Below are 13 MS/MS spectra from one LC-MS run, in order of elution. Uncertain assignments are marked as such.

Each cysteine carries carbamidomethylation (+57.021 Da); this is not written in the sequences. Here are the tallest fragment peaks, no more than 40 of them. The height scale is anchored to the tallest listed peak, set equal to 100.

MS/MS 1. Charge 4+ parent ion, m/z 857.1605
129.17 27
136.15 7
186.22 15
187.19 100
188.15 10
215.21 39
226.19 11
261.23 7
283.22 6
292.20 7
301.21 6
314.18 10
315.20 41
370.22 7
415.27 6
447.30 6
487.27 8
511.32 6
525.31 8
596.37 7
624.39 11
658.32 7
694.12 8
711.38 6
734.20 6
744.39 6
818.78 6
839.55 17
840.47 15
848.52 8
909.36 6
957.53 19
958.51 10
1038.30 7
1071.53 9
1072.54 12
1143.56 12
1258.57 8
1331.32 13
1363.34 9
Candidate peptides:
1. TIVSDGKPQTDNDTGM(+15.99)ISYKDAN(+0.98)GNKQQINR (fair)
Labelled peaks:
136.15  imm(Y)
187.19  a2
215.21  b2
314.18  b3
658.32  y5
694.12  y12++
957.53  y8
958.51  y8 iso1
1038.30  y28+++
1071.53  y29+++
1072.54  y9
1143.56  y10
1258.57  y11
1363.34  y24++

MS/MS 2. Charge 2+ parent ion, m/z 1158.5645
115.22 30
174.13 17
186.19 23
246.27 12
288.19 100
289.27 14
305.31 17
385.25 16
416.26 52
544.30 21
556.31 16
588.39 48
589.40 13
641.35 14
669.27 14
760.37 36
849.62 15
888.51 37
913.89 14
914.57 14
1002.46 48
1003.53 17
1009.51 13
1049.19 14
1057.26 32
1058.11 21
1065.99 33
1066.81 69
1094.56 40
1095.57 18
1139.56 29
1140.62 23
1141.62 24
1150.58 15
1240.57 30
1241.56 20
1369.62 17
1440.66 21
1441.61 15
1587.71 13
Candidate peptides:
1. ANPW(+3.99)QQFAETHNKGDRVEGK (good)
PTMs: oxidation to kynurenine on W4
From protein: Small ribosomal subunit protein bS1 (rpsA, P0AG69)
Species: Escherichia coli
Labelled peaks:
186.19  b2 or y2-H2O
588.39  y5
589.40  y5 iso1
760.37  y7
849.62  y15-H2O++
888.51  y8
1002.46  y9
1003.53  y9 iso1
1057.26  b18++ or y18-H2O++
1065.99  y18++
1139.56  y10
1140.62  y10 iso1
1240.57  y11
1241.56  y11 iso1
1369.62  y12
1440.66  y13
1441.61  y13 iso1
1587.71  y14

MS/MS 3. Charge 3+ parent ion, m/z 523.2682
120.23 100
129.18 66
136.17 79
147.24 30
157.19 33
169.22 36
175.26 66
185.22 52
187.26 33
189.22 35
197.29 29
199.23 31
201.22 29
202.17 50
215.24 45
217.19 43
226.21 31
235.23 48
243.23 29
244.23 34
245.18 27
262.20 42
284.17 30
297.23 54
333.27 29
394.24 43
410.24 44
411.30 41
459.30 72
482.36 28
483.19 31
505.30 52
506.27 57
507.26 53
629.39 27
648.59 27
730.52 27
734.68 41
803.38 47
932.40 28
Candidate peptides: unidentified

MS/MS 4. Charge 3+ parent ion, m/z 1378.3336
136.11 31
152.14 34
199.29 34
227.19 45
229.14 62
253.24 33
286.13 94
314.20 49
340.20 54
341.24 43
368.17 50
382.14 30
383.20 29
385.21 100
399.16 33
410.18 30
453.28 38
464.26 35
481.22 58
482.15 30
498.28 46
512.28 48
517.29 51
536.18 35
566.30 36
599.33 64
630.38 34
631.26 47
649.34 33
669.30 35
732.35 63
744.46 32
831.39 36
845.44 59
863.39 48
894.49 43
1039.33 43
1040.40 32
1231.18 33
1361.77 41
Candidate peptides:
1. IINNGVPESSFTLSIVPNDQVDQPDSQVVGHCANDTHK isolated at M+1 (tentative)
Labelled peaks:
199.29  a2
227.19  b2
385.21  y3
410.18  b8-H2O++
512.28  b5
845.44  y7
1039.33  y9
1040.40  y9 iso1
1231.18  y22++

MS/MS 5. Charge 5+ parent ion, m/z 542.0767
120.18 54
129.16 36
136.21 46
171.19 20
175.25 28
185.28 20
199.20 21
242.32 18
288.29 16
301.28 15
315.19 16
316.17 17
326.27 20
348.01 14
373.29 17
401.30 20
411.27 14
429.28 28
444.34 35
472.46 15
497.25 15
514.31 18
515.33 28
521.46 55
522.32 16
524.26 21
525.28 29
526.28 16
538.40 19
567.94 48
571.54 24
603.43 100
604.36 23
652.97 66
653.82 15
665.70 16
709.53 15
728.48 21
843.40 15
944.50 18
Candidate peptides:
1. M(+15.99)AHQHDRLEAVIFTPTDW(+3.99)HLLR (good)
PTMs: oxidation on M1 and oxidation to kynurenine on W18
From protein: Universal stress protein E (uspE, P0AAC2)
Species: Escherichia coli
Labelled peaks:
120.18  imm(F)
175.25  y1
288.29  y2
401.30  y3
521.46  y8++
525.28  y13+++
538.40  y4
567.94  b9++
603.43  b10++
652.97  b11++
709.53  b12++
728.48  y5
843.40  y6
944.50  y7

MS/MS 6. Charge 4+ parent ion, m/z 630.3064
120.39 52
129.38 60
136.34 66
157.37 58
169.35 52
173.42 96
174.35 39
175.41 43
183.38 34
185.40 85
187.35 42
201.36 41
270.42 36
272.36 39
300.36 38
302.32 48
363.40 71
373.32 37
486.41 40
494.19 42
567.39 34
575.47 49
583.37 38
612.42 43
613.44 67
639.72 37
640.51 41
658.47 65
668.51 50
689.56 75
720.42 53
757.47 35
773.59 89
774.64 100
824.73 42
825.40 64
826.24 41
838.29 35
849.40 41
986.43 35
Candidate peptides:
1. LADDALN(+0.98)GVTGLVEYHEHFNRF (good)
2. LADDALNGVTGLVEYHEHFNRF isolated at M+1 (speculative)
PTMs: deamidation on N7
From protein: Uncharacterized N-acetyltransferase YhbS (yhbS, P63419)
Species: Escherichia coli
Labelled peaks (first sequence):
486.41  b5 or b10++
583.37  y4
720.42  y5
774.64  y12++
825.40  y13++
849.40  y6
986.43  y7

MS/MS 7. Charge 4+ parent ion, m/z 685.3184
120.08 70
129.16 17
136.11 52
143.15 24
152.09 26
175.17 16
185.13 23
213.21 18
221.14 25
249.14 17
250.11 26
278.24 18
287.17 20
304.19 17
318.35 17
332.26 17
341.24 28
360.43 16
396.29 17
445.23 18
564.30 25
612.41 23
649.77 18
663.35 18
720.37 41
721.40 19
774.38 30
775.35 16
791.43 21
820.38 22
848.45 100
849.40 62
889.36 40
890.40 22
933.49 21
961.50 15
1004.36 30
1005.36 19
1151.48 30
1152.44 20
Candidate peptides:
1. FRPYVGAGINYTTFFDN(+0.98)GFNDHGK (fair)
2. FRPYVGAGINYTTFFDNGFN(+0.98)DHGK (speculative)
From protein: Outer membrane protein W (ompW, P0A915)
Species: Escherichia coli
Labelled peaks (first sequence):
120.08  imm(F)
129.16  y1-H2O
136.11  imm(Y)
287.17  b2-NH3
304.19  b2
332.26  b5++
341.24  y3
396.29  b7++
445.23  y8++
564.30  b4
649.77  y11++
663.35  b5
720.37  b6
721.40  b6 iso1
774.38  y7
775.35  y7 iso1
791.43  b7
848.45  b8
849.40  b8 iso1
889.36  y8
890.40  y8 iso1
933.49  a9
961.50  b9
1004.36  y9
1005.36  y9 iso1
1151.48  y10
1152.44  y10 iso1

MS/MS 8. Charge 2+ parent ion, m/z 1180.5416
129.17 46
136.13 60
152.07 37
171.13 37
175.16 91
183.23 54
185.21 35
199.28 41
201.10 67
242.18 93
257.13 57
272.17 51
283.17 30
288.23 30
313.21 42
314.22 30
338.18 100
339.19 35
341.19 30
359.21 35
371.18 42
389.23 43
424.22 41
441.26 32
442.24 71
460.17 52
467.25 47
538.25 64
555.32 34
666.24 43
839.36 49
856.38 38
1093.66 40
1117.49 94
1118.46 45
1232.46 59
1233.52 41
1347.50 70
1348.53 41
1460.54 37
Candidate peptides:
1. TSAEALQQAIDDNFW(+3.99)QAEYR (good)
PTMs: oxidation to kynurenine on W15
From protein: NAD-dependent malic enzyme (maeA, Q8XAS9)
Species: Escherichia coli
Labelled peaks:
136.13  imm(Y)
171.13  b2-H2O
175.16  y1
242.18  b3-H2O
338.18  y2
371.18  b4-H2O
389.23  b4
442.24  b5-H2O
460.17  b5
467.25  y3
538.25  y4
555.32  b6-H2O
666.24  y5
856.38  y6
1117.49  y8
1118.46  y8 iso1
1232.46  y9
1233.52  y9 iso1
1347.50  y10
1348.53  y10 iso1
1460.54  y11

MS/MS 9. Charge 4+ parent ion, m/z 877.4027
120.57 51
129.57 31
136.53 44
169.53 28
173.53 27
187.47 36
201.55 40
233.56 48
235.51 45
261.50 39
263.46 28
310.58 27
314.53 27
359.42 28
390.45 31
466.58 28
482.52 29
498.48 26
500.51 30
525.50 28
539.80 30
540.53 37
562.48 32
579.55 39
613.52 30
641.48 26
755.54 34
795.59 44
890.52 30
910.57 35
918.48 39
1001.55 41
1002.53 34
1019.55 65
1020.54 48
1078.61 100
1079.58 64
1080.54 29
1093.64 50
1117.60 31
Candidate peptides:
1. DFIQHNYTPYEGDESFLAEATPATTELW(+3.99)EK (tentative)
Labelled peaks:
579.55  y4
641.48  b5
755.54  b6
910.57  y7
918.48  b7
1001.55  b8-H2O
1019.55  b8
1020.54  b8 iso1
1078.61  y9
1079.58  y9 iso1

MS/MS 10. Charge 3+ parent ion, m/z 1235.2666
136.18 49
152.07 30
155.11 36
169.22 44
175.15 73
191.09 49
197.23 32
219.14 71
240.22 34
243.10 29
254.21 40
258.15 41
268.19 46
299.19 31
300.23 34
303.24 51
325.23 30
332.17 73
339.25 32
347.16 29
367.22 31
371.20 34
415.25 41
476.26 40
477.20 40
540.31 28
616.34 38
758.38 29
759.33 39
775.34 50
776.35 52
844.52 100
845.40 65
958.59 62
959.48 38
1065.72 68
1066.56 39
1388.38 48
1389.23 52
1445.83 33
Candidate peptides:
1. M(+15.99)AIGPVIDN(+0.98)GFYYDVDLDRTLTQEDVEALEKR isolated at M+1 (good)
PTMs: oxidation on M1 and deamidation on N9
From protein: Threonine--tRNA ligase (thrS, Q8XE27)
Species: Escherichia coli
Labelled peaks:
136.18  imm(Y)
175.15  y1
191.09  a2
219.14  b2
303.24  y2
332.17  b3
371.20  b4-H2O
616.34  y5
844.52  y7
845.40  y7 iso1
958.59  y16++
1065.72  y18++
1388.38  y23++
1445.83  y24++

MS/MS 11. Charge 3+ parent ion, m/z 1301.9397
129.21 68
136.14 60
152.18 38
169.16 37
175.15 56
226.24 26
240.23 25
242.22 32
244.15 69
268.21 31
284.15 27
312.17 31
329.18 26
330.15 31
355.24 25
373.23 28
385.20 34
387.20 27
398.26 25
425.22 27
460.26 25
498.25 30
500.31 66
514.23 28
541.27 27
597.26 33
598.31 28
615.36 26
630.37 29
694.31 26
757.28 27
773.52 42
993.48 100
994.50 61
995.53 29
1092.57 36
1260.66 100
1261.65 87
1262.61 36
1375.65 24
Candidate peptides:
1. ETCPASELVVGM(+15.99)QCGGSDAFSGVTAN(+0.98)PAVGYASDLLVR isolated at M+1 (tentative)
2. ETCPASELVVGM(+15.99)QCGGSDAFSGVTANPAVGYASDLLVR isolated at M+2 (speculative)
Labelled peaks (first sequence):
136.14  imm(Y)
175.15  y1
373.23  b3-H2O
387.20  y3
500.31  y4
541.27  b5-H2O
615.36  y5
757.28  b7-H2O
773.52  y7
993.48  y9
994.50  y9 iso1
1092.57  y10
1260.66  y12
1261.65  y12 iso1
1375.65  y13

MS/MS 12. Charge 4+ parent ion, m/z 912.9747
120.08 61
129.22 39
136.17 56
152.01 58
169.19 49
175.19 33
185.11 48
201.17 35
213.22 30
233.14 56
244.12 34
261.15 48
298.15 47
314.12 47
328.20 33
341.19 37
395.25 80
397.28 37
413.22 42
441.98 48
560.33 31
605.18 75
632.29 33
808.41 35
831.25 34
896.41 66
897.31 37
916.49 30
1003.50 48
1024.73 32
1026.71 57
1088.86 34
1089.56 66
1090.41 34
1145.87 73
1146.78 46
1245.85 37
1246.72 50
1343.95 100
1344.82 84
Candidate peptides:
1. IFTEDGVSIPVTVIEVEAN(+0.98)RVTQVKDLANDGYR (speculative)
2. IFTEDGVSIPVTVIEVEANRVTQVKDLANDGYR isolated at M+1 (speculative)
3. IFTEDGVSIPVTVIEVEANRVTQ(+0.98)VKDLANDGYR (speculative)
Labelled peaks (first sequence):
120.08  imm(F)
136.17  imm(Y)
175.19  y1
233.14  a2
261.15  b2
395.25  y3
808.41  y7
1089.56  y19++
1145.87  y20++

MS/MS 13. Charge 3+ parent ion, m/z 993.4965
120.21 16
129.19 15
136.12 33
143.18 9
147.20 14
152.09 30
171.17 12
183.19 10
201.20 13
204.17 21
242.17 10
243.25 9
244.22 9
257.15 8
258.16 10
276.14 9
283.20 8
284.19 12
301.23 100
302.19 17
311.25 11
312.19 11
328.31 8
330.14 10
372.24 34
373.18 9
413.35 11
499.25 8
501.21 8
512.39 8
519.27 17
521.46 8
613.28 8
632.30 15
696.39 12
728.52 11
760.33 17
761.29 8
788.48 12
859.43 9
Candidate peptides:
1. AVAEGANM(+15.99)PTTIEATELFQ(+0.98)QAGVLFAPGK (speculative)
2. AVAEGANM(+15.99)PTTIEATELFQQ(+0.98)AGVLFAPGK (speculative)
3. AVAEGANM(+15.99)PTTIEATELFQQAGVLFAPGK isolated at M+1 (speculative)
4. AVAEGAN(+0.98)M(+15.99)PTTIEATELFQQAGVLFAPGK (speculative)
Labelled peaks (first sequence):
120.21  imm(F)
143.18  a2
147.20  y1
171.17  b2
204.17  y2
242.17  b3
283.20  y3-H2O
284.19  y3-NH3
301.23  y3
372.24  y4
373.18  y4 iso1
499.25  b6
519.27  y5
613.28  b7
632.30  y6
728.52  b15-H2O++
760.33  b8
761.29  b8 iso1
788.48  y8
859.43  y9

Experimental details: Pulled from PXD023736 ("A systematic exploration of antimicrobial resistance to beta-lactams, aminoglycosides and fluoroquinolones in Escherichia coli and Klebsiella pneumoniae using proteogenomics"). The sample was prepared from Escherichia coli. Conditions of this sample: material: cell pellet; medium: Mueller-Hinton II broth; time: overnight culture. enzyme=trypsin. Note that the data were acquired on Orbitrap Fusion Lumos with HCD fragmentation. Fragment masses are of low resolution, good to about 0.5 m/z.